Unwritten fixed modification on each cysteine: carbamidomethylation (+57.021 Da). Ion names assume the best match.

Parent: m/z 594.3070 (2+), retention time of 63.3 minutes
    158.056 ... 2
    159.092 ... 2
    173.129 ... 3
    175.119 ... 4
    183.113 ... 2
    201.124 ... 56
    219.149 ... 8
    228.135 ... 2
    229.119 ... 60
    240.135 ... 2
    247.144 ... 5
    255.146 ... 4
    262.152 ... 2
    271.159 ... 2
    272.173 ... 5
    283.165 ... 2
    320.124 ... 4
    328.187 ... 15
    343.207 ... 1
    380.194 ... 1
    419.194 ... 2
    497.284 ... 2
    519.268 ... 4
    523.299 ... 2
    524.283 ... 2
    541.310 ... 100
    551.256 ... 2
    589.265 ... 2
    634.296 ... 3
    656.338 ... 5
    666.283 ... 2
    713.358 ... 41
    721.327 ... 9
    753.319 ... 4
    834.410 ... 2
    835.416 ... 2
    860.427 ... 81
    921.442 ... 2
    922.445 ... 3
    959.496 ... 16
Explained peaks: y1 175.119; y2 272.173; y3 343.207; y5 541.310; y5 2+ 271.159; y6 656.338; y7 713.358; y8 860.427; y9 959.496; b2 229.119; b3 328.187; y2-NH3 255.146; y5-H2O 523.299; y5-NH3 524.283; y5-H2O 2+ 262.152; a2 201.124; internal VF-CO 219.149; internal VF 247.144; internal FGD 320.124; internal VFGD 419.194
Interpretation: DLVFGDPTAPR (confidence 99%)
Elemental formula: C53H82N14O17
Mass error: +1.0 ppm
Matched intensity: 89%
Backbone bonds with an ion: 8 of 10
Protein match: Protoporphyrinogen oxidase (Ppx1, Q9T0P9)
Protein positions: 157-167
Protein's organism: Chlamydomonas reinhardtii
Order not shown by the fragments: D1-L2, P7-T8

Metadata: The analysed material came from Chlamydomonas reinhardtii. The study examines how the LHC-like protein LHL4, induced by UV-B and blue light photoreceptor signalling in Chlamydomonas reinhardtii, protects photosystem II under light stress. Crosslinking mass spectrometry was applied to LHL4-containing blue native gel bands from thylakoids to map its interaction with monomeric photosystem II core complexes. The protein sample was treated with trypsin for digestion. Data were collected on Orbitrap Exploris 480.